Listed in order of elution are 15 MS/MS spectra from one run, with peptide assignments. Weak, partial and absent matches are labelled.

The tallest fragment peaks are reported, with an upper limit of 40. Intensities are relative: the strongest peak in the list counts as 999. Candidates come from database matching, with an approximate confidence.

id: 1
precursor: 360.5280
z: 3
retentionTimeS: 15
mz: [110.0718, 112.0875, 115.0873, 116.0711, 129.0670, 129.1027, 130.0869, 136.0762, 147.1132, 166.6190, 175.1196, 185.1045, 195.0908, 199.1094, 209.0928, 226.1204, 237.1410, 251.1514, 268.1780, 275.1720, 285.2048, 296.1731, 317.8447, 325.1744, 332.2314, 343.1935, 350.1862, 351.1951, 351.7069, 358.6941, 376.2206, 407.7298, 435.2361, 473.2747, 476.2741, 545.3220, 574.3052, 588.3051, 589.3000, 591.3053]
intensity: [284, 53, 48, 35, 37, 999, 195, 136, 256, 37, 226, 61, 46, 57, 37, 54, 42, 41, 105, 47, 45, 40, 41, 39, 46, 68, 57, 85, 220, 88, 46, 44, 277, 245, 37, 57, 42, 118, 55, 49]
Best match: AGHGAGRPTQK
Probability correct: 90%
Elemental formula: C44H74N18O14; Monoisotopic mass: 1078.5632 Da
Annotated peaks: 147.11: y1, 275.17: y2, 376.22: y3, 473.27: y4, 237.14: y4++, 407.73: y8++, 317.84: y9+++, 129.07: b2, 129.10: y1-H2O, 130.09: y1-NH3, 589.30: b7-H2O, 110.07: immonium H, 112.09: immonium R-NH3

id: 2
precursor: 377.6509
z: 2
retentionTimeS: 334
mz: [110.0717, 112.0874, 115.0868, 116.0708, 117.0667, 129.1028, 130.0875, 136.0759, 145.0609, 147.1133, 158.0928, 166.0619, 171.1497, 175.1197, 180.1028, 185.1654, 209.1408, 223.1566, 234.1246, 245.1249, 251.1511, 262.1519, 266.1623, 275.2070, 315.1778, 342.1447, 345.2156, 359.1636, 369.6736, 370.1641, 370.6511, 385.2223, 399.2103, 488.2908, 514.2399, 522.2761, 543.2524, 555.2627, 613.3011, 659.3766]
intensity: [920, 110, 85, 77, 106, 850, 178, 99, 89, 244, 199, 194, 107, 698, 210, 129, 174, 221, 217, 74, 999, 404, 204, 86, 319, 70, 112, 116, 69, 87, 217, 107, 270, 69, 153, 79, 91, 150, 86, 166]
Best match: unassigned

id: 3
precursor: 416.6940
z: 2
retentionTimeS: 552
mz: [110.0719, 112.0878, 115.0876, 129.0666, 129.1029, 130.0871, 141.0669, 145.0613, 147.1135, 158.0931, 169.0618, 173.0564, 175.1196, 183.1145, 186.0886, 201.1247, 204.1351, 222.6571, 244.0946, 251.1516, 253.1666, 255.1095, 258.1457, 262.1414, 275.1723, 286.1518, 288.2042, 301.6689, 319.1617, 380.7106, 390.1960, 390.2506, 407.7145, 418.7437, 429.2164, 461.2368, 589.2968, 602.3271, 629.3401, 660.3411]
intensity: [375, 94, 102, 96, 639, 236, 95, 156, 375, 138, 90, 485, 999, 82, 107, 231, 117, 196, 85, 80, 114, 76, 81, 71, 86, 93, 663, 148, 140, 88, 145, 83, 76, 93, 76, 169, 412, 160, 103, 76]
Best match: DGAGAAAGDK
Probability correct: 98%
Elemental formula: C32H53N11O15; Monoisotopic mass: 831.3723 Da
Annotated peaks: 147.11: y1, 262.14: y2, 319.16: y3, 390.20: y4, 461.24: y5, 589.30: y7, 660.34: y8, 173.06: b2, 244.09: b3, 129.10: y1-H2O, 130.09: y1-NH3, 145.06: a2, 186.09: int. GAG

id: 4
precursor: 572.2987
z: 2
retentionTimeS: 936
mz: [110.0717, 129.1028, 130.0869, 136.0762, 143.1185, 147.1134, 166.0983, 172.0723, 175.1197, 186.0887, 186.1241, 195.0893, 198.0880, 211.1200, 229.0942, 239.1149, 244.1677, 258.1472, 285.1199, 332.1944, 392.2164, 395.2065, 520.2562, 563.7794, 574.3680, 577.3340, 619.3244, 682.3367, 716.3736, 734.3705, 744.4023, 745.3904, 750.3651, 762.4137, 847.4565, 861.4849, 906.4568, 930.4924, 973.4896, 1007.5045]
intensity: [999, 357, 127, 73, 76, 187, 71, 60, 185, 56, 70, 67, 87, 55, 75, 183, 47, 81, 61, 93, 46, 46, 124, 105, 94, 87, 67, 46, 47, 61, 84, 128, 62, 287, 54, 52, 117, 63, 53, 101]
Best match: AVGAEAVYAHR
Probability correct: 45%
Not ruled out: AVGEAGLGNDIK (10%)
Different peptides fit this precursor.
Annotated peaks, assuming the first: 175.12: y1, 716.37: y6, 973.49: y9, 143.12: a2, 563.78: p-NH3++, 110.07: immonium H, 136.08: immonium Y
Apparently also in the isolation window: HTGVMVGMGQK, 2+, precursor 572.78. Ions: 147.11: y1, 239.11: b2, 332.19: y3, 395.21: b4, 520.26: y5, 619.32: y6, 682.34: b7, 750.37: y7, 906.46: y9, 1007.50: y10

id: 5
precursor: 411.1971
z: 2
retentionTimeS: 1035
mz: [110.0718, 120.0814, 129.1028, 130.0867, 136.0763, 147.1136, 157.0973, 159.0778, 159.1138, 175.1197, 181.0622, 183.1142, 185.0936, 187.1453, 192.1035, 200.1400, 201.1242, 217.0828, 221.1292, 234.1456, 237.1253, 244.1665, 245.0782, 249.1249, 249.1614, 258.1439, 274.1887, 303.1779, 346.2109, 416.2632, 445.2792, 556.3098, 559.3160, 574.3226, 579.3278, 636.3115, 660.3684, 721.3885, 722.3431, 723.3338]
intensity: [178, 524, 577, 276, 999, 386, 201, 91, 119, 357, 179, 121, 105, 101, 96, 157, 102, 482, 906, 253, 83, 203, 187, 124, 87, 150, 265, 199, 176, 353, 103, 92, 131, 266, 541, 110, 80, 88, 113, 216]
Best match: no confident match

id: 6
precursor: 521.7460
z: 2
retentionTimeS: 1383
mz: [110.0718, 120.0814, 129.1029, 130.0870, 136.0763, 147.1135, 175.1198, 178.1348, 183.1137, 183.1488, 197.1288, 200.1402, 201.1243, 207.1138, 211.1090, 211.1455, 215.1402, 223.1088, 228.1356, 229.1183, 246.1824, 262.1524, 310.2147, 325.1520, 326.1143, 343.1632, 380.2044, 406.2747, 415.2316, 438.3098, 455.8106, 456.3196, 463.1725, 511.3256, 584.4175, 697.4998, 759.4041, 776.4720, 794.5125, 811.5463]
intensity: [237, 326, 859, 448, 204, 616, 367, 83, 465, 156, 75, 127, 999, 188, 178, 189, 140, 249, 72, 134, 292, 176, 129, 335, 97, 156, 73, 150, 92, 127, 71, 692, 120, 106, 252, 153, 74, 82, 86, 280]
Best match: SYFETPNGK
Probability correct: 35%
Annotated peaks: 147.11: y1, 415.23: y4, 129.10: y1-H2O, 130.09: y1-NH3, 223.11: a2, 120.08: immonium F, 136.08: immonium Y

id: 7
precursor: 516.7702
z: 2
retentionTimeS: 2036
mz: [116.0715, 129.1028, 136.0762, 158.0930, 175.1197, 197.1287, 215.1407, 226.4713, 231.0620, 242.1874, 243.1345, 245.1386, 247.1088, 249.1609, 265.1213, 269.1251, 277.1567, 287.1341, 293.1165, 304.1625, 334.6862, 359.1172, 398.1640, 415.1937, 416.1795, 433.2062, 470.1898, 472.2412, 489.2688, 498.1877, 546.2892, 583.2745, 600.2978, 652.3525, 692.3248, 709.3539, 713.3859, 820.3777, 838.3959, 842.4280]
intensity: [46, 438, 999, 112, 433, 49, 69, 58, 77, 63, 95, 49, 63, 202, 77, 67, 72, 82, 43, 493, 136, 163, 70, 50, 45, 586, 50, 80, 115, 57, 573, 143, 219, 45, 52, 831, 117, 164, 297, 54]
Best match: unassigned

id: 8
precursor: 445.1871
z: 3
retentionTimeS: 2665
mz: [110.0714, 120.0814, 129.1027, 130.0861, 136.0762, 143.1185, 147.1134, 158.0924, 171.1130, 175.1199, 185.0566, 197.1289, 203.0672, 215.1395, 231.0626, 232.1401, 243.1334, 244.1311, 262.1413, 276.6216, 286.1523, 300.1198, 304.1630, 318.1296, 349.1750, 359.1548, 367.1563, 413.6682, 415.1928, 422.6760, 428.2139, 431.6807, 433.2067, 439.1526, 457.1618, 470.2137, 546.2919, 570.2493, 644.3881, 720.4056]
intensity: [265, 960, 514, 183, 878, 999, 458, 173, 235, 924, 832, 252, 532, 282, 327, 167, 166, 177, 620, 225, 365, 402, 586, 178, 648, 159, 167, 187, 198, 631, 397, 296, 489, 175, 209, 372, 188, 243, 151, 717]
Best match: unassigned

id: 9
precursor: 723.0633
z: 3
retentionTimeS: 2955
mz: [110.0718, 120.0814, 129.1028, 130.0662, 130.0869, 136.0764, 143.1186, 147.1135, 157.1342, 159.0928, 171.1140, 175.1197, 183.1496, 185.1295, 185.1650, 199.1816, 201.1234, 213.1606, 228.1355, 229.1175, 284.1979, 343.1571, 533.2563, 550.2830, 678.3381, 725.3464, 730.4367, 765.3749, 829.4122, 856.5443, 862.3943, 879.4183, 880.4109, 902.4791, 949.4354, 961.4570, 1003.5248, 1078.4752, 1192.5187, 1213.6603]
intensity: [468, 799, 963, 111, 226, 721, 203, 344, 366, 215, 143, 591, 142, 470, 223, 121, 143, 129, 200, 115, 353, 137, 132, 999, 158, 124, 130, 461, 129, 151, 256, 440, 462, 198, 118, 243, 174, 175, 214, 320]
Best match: ALVILSENNPLTGDQGEIRK
Probability correct: 90%
Elemental formula: C93H159N27O32; Monoisotopic mass: 2166.1644 Da
Annotated peaks: 147.11: y1, 902.48: y8, 1003.52: y9, 1213.66: y11, 829.41: y15++, 185.13: b2, 284.20: b3, 129.10: y1-H2O, 130.09: y1-NH3, 157.13: a2

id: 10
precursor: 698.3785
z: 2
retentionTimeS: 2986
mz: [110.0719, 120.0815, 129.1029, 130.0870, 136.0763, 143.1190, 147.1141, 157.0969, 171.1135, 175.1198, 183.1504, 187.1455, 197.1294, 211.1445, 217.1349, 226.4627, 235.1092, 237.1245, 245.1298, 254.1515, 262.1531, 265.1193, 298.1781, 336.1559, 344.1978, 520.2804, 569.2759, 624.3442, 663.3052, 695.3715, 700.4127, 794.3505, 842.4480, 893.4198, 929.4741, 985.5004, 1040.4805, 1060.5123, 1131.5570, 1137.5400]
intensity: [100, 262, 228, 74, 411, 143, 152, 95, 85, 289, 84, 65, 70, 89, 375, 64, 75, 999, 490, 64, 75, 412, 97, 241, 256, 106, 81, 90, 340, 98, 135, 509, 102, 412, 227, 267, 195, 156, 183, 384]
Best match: SPLLPPLAETDSR
Probability correct: 30%
Annotated peaks: 175.12: y1, 262.15: y2, 985.50: y9, 298.18: b3, 157.10: a2
Apparently also in the isolation window: TYAMSFASNYLK, 2+, precursor 698.34. Ions: 147.11: y1, 265.12: b2, 336.16: b3, 695.37: y6, 929.47: y8, 1060.51: y9, 1131.56: y10

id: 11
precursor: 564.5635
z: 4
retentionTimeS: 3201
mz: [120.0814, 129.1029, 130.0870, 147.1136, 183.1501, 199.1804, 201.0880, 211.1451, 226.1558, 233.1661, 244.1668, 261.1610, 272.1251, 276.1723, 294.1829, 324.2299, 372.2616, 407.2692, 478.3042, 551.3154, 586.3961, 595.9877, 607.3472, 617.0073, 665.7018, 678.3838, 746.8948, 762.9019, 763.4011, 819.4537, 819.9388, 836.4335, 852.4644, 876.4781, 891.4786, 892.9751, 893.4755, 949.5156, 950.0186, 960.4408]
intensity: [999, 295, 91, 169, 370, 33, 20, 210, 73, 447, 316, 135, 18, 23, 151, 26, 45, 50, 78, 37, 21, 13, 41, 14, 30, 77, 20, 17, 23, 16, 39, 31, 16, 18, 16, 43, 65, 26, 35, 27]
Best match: LALAFALM(ox)SSNRNSTVRIFK
Probability correct: 50%
Not ruled out: LFSSLFSSSSLPFRGRGGKPK (15%)
Different peptides fit this precursor.
Annotated peaks, assuming the first: 147.11: y1, 294.18: y2, 407.27: y3, 746.89: b14++, 617.01: b17+++, 129.10: y1-H2O, 130.09: y1-NH3, 276.17: y2-H2O, 120.08: immonium F

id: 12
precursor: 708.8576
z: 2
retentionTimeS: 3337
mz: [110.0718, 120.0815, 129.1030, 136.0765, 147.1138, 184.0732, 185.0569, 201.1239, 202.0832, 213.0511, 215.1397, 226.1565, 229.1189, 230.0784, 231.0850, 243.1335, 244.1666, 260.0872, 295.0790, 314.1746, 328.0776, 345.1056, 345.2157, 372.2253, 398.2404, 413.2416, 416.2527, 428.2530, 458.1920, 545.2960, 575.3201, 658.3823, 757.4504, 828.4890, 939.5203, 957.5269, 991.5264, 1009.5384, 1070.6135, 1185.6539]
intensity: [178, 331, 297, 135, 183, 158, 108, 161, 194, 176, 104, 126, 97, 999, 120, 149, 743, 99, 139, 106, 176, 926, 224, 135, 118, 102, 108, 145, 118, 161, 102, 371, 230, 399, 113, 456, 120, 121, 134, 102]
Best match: no confident match
Part of the spectrum fits: NDDLEAVLEATPK, 2+, precursor 707.86. Ions: 147.11: y1, 230.08: b2, 244.17: y2, 345.11: b3, 345.22: y3, 416.25: y4, 545.30: y5, 757.45: y7, 957.53: y9, 1070.61: y10

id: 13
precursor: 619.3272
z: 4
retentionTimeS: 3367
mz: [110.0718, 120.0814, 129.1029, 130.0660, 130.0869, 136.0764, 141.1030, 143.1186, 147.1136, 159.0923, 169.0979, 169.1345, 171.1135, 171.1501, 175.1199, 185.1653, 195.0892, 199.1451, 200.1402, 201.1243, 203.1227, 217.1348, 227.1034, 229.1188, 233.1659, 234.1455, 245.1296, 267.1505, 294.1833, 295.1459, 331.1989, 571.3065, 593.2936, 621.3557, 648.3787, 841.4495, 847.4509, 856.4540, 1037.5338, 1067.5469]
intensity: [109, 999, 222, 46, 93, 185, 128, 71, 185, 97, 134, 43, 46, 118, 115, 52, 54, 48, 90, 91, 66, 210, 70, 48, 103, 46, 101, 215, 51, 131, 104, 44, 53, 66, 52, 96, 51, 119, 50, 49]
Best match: no reliable match

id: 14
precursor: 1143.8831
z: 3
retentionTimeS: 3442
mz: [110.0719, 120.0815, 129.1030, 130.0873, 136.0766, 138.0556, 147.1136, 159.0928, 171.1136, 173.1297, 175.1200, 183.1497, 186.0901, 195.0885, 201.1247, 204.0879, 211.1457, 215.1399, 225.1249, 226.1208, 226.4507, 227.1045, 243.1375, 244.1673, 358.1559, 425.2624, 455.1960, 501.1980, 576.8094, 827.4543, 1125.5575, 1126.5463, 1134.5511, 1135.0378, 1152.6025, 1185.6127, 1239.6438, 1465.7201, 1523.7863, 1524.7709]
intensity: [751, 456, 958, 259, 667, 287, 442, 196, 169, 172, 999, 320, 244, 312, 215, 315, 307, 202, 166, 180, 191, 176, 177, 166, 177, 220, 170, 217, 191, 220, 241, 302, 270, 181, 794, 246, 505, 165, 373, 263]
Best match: ANEDAPENNPQYTTVYVGNLSPEVTSVDLHR
Probability correct: 90%
Elemental formula: C147H225N41O54; Monoisotopic mass: 3428.6121 Da
Annotated peaks: 175.12: y1, 425.26: y3, 827.45: y7, 1152.60: y10, 576.81: y10++, 1239.64: y11, 1523.79: y14, 1125.56: y20++, 186.09: b2, 501.20: b5, 173.13: int. TV-CO, 201.12: int. TV, 226.12: int. PQ, 227.10: int. PE, 110.07: immonium H, 136.08: immonium Y

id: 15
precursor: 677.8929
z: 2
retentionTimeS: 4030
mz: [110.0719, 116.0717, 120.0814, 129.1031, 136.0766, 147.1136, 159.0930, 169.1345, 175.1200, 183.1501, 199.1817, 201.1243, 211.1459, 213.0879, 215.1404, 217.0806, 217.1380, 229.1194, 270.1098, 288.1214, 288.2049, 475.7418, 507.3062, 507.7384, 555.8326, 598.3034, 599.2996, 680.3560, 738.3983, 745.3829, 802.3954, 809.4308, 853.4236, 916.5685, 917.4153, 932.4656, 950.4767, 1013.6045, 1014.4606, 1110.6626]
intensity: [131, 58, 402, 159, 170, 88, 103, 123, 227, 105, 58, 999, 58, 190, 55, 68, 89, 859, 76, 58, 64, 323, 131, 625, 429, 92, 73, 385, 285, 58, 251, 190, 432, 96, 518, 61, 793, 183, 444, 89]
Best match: LMPPSSLDLLLR
Probability correct: 75%
Annotated peaks: 175.12: y1, 288.20: y2, 1013.60: y9, 507.31: y9++, 1110.66: y10, 555.83: y10++, 217.14: a2

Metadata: Proteolysis: trypsin. Precursors were fragmented using HCD.